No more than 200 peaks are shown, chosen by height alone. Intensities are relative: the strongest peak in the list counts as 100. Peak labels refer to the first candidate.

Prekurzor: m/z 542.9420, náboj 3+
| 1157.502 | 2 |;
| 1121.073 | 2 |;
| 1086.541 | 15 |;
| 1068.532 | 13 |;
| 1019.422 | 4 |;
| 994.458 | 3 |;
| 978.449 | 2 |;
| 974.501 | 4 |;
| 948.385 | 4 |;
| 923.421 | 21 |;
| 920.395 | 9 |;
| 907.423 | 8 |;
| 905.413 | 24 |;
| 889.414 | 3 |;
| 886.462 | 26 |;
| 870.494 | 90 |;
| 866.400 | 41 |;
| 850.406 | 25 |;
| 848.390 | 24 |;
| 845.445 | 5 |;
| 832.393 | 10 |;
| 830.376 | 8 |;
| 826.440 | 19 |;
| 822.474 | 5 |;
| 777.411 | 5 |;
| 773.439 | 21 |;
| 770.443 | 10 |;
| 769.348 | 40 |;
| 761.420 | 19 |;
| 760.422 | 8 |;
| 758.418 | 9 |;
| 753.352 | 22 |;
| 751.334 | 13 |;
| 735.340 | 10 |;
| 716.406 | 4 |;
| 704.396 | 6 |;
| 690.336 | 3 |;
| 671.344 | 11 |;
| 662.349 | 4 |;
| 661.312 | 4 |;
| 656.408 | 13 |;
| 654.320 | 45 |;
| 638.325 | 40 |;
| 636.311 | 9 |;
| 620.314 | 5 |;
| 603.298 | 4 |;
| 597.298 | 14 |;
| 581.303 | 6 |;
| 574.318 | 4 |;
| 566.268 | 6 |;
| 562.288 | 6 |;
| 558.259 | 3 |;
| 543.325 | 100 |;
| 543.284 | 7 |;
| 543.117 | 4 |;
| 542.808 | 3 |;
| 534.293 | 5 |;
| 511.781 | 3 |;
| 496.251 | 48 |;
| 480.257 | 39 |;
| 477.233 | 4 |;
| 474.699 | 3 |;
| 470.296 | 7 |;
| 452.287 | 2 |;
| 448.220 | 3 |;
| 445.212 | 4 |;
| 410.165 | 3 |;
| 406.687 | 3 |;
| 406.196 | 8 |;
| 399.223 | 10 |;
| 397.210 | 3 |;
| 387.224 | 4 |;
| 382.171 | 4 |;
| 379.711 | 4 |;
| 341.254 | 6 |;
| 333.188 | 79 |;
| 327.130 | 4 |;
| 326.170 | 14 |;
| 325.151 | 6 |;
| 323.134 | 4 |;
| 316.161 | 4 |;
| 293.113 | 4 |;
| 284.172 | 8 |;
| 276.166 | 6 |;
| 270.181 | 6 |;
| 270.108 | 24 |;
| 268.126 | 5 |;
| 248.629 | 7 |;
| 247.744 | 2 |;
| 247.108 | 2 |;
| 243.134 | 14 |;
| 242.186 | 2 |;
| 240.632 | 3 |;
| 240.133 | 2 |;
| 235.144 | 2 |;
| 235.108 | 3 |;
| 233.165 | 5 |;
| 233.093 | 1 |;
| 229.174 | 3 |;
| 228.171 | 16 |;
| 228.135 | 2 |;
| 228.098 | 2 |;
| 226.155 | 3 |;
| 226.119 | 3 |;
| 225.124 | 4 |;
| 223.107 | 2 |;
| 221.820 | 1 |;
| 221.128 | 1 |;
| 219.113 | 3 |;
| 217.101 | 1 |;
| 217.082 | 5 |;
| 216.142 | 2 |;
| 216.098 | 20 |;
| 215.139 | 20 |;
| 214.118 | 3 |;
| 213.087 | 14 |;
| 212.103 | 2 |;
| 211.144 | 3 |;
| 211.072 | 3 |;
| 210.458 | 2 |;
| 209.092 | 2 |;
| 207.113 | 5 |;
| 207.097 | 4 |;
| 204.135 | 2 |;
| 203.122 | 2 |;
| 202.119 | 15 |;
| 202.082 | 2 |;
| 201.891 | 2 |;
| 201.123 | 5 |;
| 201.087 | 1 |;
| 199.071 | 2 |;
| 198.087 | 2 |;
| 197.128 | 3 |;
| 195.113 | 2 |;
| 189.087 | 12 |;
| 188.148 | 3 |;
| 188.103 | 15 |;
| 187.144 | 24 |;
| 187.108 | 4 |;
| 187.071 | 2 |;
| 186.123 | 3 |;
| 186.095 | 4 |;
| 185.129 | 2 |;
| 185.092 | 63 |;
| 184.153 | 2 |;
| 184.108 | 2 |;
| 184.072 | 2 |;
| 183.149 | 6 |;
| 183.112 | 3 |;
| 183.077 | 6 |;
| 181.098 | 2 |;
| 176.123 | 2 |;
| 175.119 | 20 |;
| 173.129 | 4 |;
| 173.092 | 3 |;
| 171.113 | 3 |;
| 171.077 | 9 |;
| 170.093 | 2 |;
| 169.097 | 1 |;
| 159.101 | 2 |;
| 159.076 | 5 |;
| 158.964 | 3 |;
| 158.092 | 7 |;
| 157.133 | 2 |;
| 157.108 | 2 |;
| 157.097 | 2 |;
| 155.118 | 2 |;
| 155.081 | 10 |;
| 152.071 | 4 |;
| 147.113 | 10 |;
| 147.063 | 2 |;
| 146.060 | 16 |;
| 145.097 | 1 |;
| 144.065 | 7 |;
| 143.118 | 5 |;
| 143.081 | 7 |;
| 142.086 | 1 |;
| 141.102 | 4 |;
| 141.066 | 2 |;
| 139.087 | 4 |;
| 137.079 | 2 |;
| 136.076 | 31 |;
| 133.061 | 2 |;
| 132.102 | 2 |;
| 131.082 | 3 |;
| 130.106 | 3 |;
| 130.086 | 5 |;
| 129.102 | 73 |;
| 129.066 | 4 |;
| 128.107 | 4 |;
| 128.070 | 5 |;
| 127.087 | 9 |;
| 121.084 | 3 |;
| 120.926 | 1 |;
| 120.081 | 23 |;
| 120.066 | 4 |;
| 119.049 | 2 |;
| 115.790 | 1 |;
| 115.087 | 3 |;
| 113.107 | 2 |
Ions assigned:
120.08,immonium F
121.08,immonium F+i
136.08,immonium Y
137.08,immonium Y+i
157.11,y1-H2O
158.09,y1-NH3
175.12,y1
176.12,y1+i
211.14,b2-NH3
228.17,b2
229.17,b2+i
240.63,y4(2+)
276.17,y2
316.16,y3-NH3
333.19,y3
341.25,b3
406.20,int. IEY
452.29,b4-H2O
470.30,b4
477.23,int. IEYA
480.26,y4
534.29,int. KIEY
581.30,y5
620.31,y6-H2O
638.33,y6
704.40,b6
735.34,y7-H2O
753.35,y7
761.42,b7
848.39,y8-H2O
866.40,y8
905.41,y9-H2O
923.42,y9
994.46,y10
Peptide candidates:
1) VKIEYAGP(+15.99)DGTFGTR, probability 0.65
Neutral mass: 1625.804 Da

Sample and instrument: Sample from Candidatus Nitrosocaldus cavascurensis. The sample: material: cell membrane fraction; medium: freshwater medium with 1 mM ammonium chloride and 1 mM pyruvate; setting: bioreactor batch culture at 68 °C, pH 7.0; extract: n-dodecyl-beta-D-maltoside solubilized membrane proteins, blue-native PAGE gel bands. Enzyme: trypsin. The instrument in this experiment was Q Exactive HF. Where isotope peaks gave a fragment's charge, it was converted to its singly charged m/z.